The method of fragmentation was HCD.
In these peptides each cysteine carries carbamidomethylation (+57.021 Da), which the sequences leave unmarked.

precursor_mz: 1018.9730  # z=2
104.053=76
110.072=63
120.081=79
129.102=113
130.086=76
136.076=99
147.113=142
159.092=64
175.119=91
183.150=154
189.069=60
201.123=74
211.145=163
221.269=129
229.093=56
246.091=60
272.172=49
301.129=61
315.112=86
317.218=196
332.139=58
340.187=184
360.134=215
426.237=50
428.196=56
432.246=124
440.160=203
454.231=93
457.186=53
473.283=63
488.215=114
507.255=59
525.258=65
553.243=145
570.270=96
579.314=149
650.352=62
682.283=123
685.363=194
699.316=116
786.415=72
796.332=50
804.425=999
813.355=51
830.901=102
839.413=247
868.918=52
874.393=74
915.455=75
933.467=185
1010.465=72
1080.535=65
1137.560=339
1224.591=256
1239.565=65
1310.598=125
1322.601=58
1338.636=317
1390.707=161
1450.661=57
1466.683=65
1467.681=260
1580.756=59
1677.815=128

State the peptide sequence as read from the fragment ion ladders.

Precursor m/z 1018.9730, charge 2+, neutral mass 2035.931 Da.

y series, C-terminal residue first, counted from water plus a proton (19.018):
y1 147.113: +128.095 = K
y3 317.218: +170.105 = tentatively A + V, or G + L/I, order unknown
y4 432.246: +115.028 = D
y5 579.314: +147.068 = F
y6 650.352: +71.038 = A
y8 804.425: +154.073 = tentatively G + P, order unknown
y9 933.467: +129.042 = E
y10 1080.535: +147.068 = F
y11 1137.560: +57.025 = G
y12 1224.591: +87.031 = S
y13 1338.636: +114.045 = N
y14 1467.681: +129.045 = E
y15 1580.756: +113.075 = L/I
y16 1677.815: +97.059 = P
Step from the last y ion to MH+: 359.12 = an unresolved gap

Beginning at a proton (1.007), read the b ions from the N-terminus:
b2 189.069: +188.062 = tentatively G + M, or S + T, order unknown
b3 246.091: +57.022 = G
b4 360.134: +114.043 = N
b5 457.186: +97.052 = P
b6 570.270: +113.084 = L/I
b7 699.316: +129.046 = E
b8 813.355: +114.039 = N

Sequence with mass gaps: (188.062 Da)GNPLENSGFE(154.073 Da)AFD(170.105 Da)K. L stands for leucine or isoleucine, which have the same mass.

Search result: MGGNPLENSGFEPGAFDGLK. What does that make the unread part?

MG accounts for the 188.062 gap (calc. 188.062).
PG accounts for the 154.073 gap (calc. 154.074).
GL accounts for the 170.105 gap (calc. 170.106).
The whole peptide comes to 2035.931 Da, against 2035.931 measured.

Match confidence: confident
Labelled peaks: 104.053 is immonium M; 120.081 is immonium F; 129.102 is y1-H2O; 130.086 is y1-NH3; 147.113 is y1; 183.150 is internal-PL-CO; 189.069 is b2; 211.145 is internal-PL; 229.093 is internal-GGN; 246.091 is b3; 317.218 is y3; 332.139 is a4; 340.187 is internal-PLE; 360.134 is b4; 432.246 is y4; 440.160 is b5-NH3; 454.231 is internal-NPLE; 457.186 is b5; 488.215 is internal-PGAFD; 553.243 is b6-NH3; 570.270 is b6; 579.314 is y5; 650.352 is y6; 682.283 is b7-NH3; 699.316 is b7; 786.415 is y8-H2O; 796.332 is b8-NH3; 804.425 is y8; 813.355 is b8; 830.901 is y16-NH3^2; 839.413 is y16^2; 915.455 is y9-H2O; 933.467 is y9; 1010.465 is precursor-NH3^2; 1080.535 is y10; 1137.560 is y11; 1224.591 is y12; 1338.636 is y13; 1450.661 is y14-NH3; 1467.681 is y14; 1580.756 is y15; 1677.815 is y16